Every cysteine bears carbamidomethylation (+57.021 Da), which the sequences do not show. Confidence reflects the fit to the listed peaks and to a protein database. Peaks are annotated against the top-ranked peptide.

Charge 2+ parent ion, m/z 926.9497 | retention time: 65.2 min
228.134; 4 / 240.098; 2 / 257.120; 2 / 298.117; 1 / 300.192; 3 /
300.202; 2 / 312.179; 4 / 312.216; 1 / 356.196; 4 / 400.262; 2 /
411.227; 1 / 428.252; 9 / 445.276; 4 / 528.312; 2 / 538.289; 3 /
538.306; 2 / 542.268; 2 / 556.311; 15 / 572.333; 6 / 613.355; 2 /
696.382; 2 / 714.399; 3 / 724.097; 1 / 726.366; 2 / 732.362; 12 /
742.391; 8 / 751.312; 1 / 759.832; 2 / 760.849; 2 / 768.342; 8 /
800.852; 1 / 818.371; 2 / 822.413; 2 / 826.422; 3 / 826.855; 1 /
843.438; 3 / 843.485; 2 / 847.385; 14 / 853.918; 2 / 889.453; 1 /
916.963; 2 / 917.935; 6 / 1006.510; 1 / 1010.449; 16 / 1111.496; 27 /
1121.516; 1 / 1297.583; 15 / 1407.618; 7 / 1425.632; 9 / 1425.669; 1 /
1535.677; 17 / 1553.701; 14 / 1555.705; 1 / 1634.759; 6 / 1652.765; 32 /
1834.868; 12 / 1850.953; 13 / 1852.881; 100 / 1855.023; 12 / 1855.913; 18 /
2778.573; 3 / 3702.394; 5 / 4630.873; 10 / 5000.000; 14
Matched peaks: 312.179 = y2; 572.333 = y4; 732.362 = y5; 847.385 = y6; 1010.449 = y7; 1111.496 = y8; 1297.583 = y9; 1425.632 = y10; 1553.701 = y11; 1652.765 = y12; 300.192 = b3; 428.252 = b4; 556.311 = b5; 742.391 = b6; 843.438 = b7; 1006.510 = b8; 1121.516 = b9; 1407.618 = y10-H2O; 1535.677 = y11-H2O; 768.342 = y11-H2O++; 1634.759 = y12-H2O; 818.371 = y12-NH3++; 411.227 = b4-NH3; 538.306 = b5-H2O; 826.422 = b7-NH3; 528.312 = a5; 714.399 = a6; 917.935 = precursor-H2O++; 1852.881 = precursor; 228.134 = int. VQ; 356.196 = int. VQQ
Candidates, best first: {"SIVQQWTYDCFIHR": "99%"}
Mods: only the fixed ones
Molecular formula: C84H121N23O23S
Intensity explained: 73%
Source protein: Uncharacterized protein (XAT740_LOCUS48064, A0A816B4L7)
Observed mass: 1851.885 Da
Residues whose order the peaks leave open: S1-I2, F11-I12, H13-R14

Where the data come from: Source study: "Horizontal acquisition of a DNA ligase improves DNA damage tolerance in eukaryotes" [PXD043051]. The sample was sourced from Adineta vaga. Recorded for this sample: material: whole animal soluble protein extract. Digestion enzyme: trypsin. The peptides were measured on timsTOF Pro.